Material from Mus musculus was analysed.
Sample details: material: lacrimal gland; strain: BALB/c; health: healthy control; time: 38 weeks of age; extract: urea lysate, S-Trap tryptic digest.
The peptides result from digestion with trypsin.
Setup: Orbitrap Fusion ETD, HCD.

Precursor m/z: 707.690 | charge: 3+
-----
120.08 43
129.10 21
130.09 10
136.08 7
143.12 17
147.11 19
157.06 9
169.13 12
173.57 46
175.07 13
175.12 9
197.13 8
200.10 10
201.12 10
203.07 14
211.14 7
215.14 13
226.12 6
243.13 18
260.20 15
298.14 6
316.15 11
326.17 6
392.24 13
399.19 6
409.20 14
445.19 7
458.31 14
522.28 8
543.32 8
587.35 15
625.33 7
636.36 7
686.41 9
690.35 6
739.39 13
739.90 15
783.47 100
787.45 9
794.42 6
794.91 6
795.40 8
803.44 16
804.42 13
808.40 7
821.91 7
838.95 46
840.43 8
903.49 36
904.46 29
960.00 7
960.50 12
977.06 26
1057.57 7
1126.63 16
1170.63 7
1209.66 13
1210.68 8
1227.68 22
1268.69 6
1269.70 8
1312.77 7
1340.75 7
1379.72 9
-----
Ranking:
  SDLEAQVESLREELLC(mmts)LK [very strong, 99%]
Elemental formula: C89H153N23O32S2
Protein: Keratin, type I cuticular Ha4 (Krt34, Q9D646)
Residues: 174-191
Measured neutral mass: 2120.048 Da
Stretches of unproven order: S1-D2, A5-Q6, V7-E8, S9-L14
Annotation: 147.11 = y1 +K | 260.20 = y2 +L | 409.20 = y3 +C(mmts) | 522.28 = y4 +L | 625.33 = y10 2+ | 739.39 = y12 2+ +VE | 838.95 = y14 2+ +AQ | 960.00 = y16 2+ +LE | 203.07 = b2 +SD | 316.15 = b3 +L | 445.19 = b4 +E | 129.10 = y1-H2O | 130.09 = y1-NH3 | 794.42 = y13-H2O 2+ | 794.91 = y13-NH3 2+ | 298.14 = b3-H2O | 175.07 = a2 | 960.50 = y16 2+ M+1
Likely also present: GIFEALRPLETLPVEGLIR, 3+, precursor 708.41. Ions: 175.12 = y1 | 458.31 = y4 | 587.35 = y5 | 686.41 = y6 | 783.47 = y7 | 1227.68 = b11 | 1340.75 = b12